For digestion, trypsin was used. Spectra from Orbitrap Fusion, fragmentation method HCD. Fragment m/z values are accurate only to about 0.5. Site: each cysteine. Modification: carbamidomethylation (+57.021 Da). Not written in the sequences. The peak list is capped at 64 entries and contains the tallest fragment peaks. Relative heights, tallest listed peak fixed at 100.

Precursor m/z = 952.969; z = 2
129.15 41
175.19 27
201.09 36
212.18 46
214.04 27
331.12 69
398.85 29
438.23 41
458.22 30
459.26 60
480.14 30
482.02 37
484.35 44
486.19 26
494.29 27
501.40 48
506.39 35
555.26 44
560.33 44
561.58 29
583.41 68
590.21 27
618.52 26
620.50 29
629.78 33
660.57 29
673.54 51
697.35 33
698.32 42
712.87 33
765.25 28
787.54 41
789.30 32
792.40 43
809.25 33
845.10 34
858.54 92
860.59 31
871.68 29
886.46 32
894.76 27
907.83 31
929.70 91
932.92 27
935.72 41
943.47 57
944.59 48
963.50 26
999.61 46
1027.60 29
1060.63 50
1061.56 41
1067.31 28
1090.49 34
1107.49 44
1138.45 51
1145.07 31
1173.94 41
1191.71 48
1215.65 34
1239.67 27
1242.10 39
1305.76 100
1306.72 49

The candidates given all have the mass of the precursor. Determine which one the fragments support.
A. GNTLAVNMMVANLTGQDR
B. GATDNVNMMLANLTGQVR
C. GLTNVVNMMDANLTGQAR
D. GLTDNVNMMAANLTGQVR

D = GLTDNVNMMAANLTGQVR.

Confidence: 99%
Peak identities:
175.19	y1
459.26	y4
484.35	b5-NH3
501.40	b5
560.33	y5
583.41	b6-NH3
673.54	y6
787.54	y7
858.54	y8
929.70	y9
1060.63	y10
1061.56	y10 isotope
1191.71	y11
1305.76	y12
1306.72	y12 isotope